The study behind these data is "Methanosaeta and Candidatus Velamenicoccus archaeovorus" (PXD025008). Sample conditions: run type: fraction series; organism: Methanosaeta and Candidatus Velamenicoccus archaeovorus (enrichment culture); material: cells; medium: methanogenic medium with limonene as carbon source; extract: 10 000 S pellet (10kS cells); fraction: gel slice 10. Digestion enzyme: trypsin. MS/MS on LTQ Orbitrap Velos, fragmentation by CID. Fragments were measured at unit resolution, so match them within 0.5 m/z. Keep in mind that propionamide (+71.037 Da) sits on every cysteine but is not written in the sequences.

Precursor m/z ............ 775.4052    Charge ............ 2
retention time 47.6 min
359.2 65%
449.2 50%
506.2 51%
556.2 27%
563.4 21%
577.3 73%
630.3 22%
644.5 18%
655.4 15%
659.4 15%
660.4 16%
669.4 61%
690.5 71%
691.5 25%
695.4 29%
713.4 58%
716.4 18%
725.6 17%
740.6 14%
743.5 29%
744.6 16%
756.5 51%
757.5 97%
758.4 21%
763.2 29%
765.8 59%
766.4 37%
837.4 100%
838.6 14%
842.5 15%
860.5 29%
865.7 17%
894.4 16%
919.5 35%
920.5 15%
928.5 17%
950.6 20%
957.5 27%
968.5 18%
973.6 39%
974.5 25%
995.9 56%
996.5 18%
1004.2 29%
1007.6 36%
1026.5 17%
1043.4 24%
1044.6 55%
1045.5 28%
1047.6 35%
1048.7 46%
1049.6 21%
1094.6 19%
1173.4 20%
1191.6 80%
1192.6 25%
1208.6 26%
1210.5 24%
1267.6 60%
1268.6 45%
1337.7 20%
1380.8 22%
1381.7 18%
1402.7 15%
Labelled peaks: 359.2 (y3), 506.2 (y4), 577.3 (y5), 690.5 (y6), 837.4 (y7), 950.6 (y8), 1007.6 (y9), 1094.6 (y10), 1208.6 (y12), 1337.7 (y13), 669.4 (y13++), 713.4 (b8), 860.5 (b9), 973.6 (b10), 1044.6 (b11), 1191.6 (b12), 695.4 (b8-H2O), 842.5 (b9-H2O), 1026.5 (b11-H2O), 766.4 (p-H2O++), 691.5 (y6 iso1), 838.6 (y7 iso1), 974.5 (b10 iso1), 1045.5 (b11 iso1), 1192.6 (b12 iso1)
Leading candidate: VIEGGSGLFIAM[+15.9949]PSR
Estimated probability: 0.99
PTMs: oxidation on M12
Elemental formula: C68H112N18O21S
Monoisotopic mass: 1548.7970 Da
Backbone bonds with an ion: 10 of 14
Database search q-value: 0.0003